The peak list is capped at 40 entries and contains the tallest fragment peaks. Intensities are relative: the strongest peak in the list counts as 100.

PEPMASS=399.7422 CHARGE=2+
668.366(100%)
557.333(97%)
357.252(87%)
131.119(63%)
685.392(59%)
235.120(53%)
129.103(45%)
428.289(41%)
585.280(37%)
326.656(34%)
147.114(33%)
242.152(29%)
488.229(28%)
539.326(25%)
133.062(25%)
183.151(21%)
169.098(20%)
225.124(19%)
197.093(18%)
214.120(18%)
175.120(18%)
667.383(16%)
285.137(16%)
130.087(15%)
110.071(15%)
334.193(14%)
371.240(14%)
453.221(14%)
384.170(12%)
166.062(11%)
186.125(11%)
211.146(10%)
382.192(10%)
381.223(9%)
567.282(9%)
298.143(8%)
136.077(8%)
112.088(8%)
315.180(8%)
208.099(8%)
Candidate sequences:
* LQEAPIK - confident
Modified residues: none; Observed mass: 797.470 Da; Stretches of unproven order: P5-I6
Assigned peaks:
y1-H2O 129.10
y1-NH3 130.09
y1 147.11
internal-AP 169.10
internal-PI-CO 183.15
internal-PI 211.15
b2-NH3 225.12
b2 242.15
internal-EAP 298.14
y6-H2O^2+ 334.19
y3 357.25
y4 428.29
y5-H2O 539.33
y5 557.33
y6-H2O 667.38
y6-NH3 668.37
y6 685.39

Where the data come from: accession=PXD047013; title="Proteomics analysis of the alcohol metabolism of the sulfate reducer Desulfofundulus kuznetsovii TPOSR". The material is from Desulfofundulus sp. TPOSR. The sample: strain: TPOSR (DSM 110707); genome: GCF_011393055.1; material: cells; treatment: methanol (20 mM) as electron donor; time: mid-exponential phase. Digestion: trypsin. Setup: Orbitrap Exploris 480, HCD.